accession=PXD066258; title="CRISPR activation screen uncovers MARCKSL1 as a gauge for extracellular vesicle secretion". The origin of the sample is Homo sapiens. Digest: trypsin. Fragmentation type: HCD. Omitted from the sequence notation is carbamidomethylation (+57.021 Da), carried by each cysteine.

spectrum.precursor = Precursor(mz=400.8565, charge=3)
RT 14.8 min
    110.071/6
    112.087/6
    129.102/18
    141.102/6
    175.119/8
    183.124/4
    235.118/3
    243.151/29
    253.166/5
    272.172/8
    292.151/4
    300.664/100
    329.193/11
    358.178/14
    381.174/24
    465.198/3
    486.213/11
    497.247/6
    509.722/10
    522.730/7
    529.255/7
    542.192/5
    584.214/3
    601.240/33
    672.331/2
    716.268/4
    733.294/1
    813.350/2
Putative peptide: [Delta:H(2)C(2)]-RGMDDDRGPR (prob. 90%)
PTMs: an acetaldehyde adduct on the N-terminus; Monoisotopic mass: 1199.5466 Da; Error: +0.9 ppm; Explained intensity: 74%; Cleavages seen: 7 of 9; Protein match: Eukaryotic translation initiation factor 3 subunit A (EIF3A, Q14152); Taxon: Homo sapiens; Precursor neutral mass: 1199.548 Da; Order taken from the database: G2-D4
What each peak is: [(112.087, "imm(R-NH3)"), (175.119, "y1"), (183.124, "b1"), (243.151, "y4²⁺"), (272.172, "y2"), (292.151, "y5-NH3²⁺"), (300.664, "y5²⁺"), (329.193, "y3"), (358.178, "y6²⁺"), (465.198, "b8²⁺"), (486.213, "b4"), (509.722, "y9²⁺"), (584.214, "b5-NH3"), (601.240, "b5"), (716.268, "b6"), (813.350, "y7-NH3")]